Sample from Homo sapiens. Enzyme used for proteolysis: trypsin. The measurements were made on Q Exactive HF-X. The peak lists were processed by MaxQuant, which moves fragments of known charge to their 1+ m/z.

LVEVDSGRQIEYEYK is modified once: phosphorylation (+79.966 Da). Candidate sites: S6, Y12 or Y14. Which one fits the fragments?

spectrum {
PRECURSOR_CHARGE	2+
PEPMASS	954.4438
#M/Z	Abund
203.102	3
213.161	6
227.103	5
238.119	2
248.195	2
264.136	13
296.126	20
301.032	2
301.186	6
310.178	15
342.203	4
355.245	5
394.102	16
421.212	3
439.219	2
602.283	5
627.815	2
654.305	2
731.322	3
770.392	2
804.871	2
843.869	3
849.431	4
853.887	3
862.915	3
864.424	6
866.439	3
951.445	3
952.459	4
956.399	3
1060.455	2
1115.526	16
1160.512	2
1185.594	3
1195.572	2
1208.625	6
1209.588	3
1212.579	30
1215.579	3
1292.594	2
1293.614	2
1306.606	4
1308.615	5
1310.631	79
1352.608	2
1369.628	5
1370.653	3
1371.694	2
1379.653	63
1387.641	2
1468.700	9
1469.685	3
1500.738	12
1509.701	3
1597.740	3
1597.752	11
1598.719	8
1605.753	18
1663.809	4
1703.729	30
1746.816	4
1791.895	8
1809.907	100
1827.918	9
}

Supporting ion data: y4+ at 602.283, y9+ at 1185.594 and b11+ at 1306.606. Fit: S6, not Y12. y2+ at 310.178, y4+ at 602.283 and b13+ at 1598.719 can be matched with the modification on S6, but not with it on Y14. The position is S6, as in LVEVDS(+79.97)GRQIEYEYK.

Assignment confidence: firm
Annotated peaks: y2+ 310.18 | y3+ 439.22 | y4+ 602.28 | y5+ 731.32 | y9+ 1185.59 | y10+ 1352.61 | b2+ 213.16 | b3+ 342.20 | b11+ 1306.61 | b12+ 1469.69 | b13+ 1598.72 | y3-H2O+ 421.21 | y10-H3PO4++ 627.82 | y11-H3PO4+ 1369.63 | y12-H3PO4+ 1468.70 | y13-H3PO4+ 1597.75 | b11-H3PO4+ 1208.63 | b12-H3PO4+ 1371.69 | b13-H3PO4+ 1500.74 | b14-H3PO4+ 1663.81 | y11-H3PO4+ M+1 1370.65